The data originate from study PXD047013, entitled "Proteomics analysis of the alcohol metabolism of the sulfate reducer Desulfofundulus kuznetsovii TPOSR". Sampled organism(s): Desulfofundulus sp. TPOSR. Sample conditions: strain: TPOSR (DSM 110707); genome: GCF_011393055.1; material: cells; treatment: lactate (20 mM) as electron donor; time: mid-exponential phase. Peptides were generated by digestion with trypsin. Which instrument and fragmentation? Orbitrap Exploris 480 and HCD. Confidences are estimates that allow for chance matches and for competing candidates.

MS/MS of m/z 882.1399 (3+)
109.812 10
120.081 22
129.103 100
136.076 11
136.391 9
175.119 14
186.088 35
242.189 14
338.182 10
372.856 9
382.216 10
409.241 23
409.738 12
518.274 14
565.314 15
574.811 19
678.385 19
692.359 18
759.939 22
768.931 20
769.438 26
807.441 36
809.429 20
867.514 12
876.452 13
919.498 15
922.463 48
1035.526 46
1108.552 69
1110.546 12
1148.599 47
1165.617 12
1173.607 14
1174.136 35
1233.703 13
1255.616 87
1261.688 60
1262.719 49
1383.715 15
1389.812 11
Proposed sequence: ANLPQREPEILKFWDEINIYR
Confidence: secure, 99%
Formula: C122H186N32O34
Mass error: +6.4 ppm
Bonds covered: 14 of 20
From protein: Isoleucine--tRNA ligase (ileS, A0A1M6CHS0)
Residues: 18-38
Order not shown by the fragments: A1-N2, P4-E7, P8-E9, N18-I19
What each peak is:
109.812 10 unassigned
120.081 22 immonium F
129.103 100 unassigned
136.076 11 immonium Y
136.391 9 unassigned
175.119 14 y(1)
186.088 35 b(2)
242.189 14 int. LK
338.182 10 y(2)
372.856 9 unassigned
382.216 10 unassigned
409.241 23 unassigned
409.738 12 unassigned
518.274 14 b(9) 2+
565.314 15 y(4)
574.811 19 b(10) 2+
678.385 19 y(5)
692.359 18 y(10) 2+
759.939 22 b(13)-H2O 2+
768.931 20 b(13) 2+
769.438 26 b(13) 2+ M+1
807.441 36 y(6)
809.429 20 b(7)
867.514 12 unassigned
876.452 13 prec-NH3 3+
919.498 15 b(15) 2+
922.463 48 y(7)
1035.526 46 b(9)
1108.552 69 y(8)
1110.546 12 unassigned
1148.599 47 b(10)
1165.617 12 unassigned
1173.607 14 y(18) 2+
1174.136 35 unassigned
1233.703 13 a(11)
1255.616 87 y(9)
1261.688 60 b(11)
1262.719 49 unassigned
1383.715 15 y(10)
1389.812 11 b(12)